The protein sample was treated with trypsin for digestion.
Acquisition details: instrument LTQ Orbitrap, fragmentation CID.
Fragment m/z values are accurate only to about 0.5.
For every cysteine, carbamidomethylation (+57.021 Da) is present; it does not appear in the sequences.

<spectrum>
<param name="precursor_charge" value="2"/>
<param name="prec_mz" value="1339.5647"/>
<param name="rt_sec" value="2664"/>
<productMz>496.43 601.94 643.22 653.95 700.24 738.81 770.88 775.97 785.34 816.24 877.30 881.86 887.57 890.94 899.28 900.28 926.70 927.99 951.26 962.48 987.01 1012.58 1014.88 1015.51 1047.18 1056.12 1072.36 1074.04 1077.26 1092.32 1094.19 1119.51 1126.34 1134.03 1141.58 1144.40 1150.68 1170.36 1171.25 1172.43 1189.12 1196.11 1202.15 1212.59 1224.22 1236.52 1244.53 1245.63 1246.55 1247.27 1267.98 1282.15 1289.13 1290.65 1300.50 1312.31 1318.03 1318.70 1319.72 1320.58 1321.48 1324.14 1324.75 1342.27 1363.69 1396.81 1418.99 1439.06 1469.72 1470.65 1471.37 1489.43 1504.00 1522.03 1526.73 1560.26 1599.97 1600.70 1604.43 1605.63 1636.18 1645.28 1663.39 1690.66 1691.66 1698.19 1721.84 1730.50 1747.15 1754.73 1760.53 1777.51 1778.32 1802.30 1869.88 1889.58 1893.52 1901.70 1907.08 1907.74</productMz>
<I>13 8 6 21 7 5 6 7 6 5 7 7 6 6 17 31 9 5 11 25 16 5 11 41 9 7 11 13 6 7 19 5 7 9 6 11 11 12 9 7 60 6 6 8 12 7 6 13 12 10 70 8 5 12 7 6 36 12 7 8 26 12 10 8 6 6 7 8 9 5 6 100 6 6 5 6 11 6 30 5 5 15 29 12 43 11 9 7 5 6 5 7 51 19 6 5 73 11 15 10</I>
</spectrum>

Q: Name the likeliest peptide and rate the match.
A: TEFLYMDSSDFPTEDEQFDAYK 99%

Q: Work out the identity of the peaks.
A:
ion	m/z
y12	1489.43
y16	1893.52
b10	1189.12
y15	1778.32
y14	1691.66
y8	1015.51
y7 or b7	900.28
y13	1604.43
b14	1663.39
b5	653.95
y18++	1094.19
b8	987.01
b9	1074.04
y20++	1224.22
y9	1144.40
y19++	1150.68
b16	1907.74
y11	1342.27
y9-H2O	1126.34
b9-H2O	1056.12
y5	643.22
y12-H2O	1471.37
b16-H2O	1889.58
y13 13C	1605.63

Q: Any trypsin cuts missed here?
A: No site was missed.

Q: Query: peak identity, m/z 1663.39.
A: The ion at m/z 1663.39 is b14, corresponding to the first 14 residues (TEFLYMDSSDFPTE), charge 1+.